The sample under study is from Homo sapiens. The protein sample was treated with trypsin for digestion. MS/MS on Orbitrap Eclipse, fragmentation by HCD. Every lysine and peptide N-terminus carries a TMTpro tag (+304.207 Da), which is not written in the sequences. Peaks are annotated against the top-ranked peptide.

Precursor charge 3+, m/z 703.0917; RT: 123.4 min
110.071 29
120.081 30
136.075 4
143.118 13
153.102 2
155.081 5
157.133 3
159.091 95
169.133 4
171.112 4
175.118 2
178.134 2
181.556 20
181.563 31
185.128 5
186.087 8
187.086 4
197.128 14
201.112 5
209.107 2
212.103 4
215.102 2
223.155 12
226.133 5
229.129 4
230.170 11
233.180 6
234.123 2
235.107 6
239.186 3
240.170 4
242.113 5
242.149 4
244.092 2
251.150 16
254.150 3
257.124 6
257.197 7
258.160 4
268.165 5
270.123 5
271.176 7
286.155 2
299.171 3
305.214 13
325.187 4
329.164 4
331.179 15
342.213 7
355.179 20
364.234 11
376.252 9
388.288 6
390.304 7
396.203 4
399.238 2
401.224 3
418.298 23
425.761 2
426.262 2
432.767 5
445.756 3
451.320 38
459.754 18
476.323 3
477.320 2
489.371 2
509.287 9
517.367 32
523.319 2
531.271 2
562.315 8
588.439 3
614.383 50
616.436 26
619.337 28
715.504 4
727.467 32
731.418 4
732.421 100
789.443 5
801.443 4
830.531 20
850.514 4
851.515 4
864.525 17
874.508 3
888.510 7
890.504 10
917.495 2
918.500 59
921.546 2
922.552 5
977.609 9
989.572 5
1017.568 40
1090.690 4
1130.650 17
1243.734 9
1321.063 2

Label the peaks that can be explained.
imm(H) at 110.071, imm(Y) at 136.075, internal GL-CO at 143.118, imm(W) at 159.091, internal GL at 171.112, internal LH-CO at 223.155, internal GEG at 244.092, internal LH at 251.150, internal WV-CO at 258.160, internal WV at 286.155, intact tag at 305.214, y3(2+) at 364.234, b1 at 376.252, internal LWV at 399.238, y4(2+) at 432.767, y1 at 451.320, internal ILHL at 477.320, b3 at 562.315, y2 at 614.383, b4 at 619.337, y3 at 727.467, b5 at 732.421, y4 at 864.525, a6 at 890.504, b6 at 918.500, y5 at 977.609, a7 at 989.572, b7 at 1017.568, y6 at 1090.690, b8 at 1130.650, b9 at 1243.734

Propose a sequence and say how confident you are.
1. AGEGLWVILHLYK [99%]

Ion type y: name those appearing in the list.
y1, y2, y3, y4, y5 and y6.

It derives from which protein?
Phosducin-like protein 3 (PDCL3, Q9H2J4), residues 109 to 121.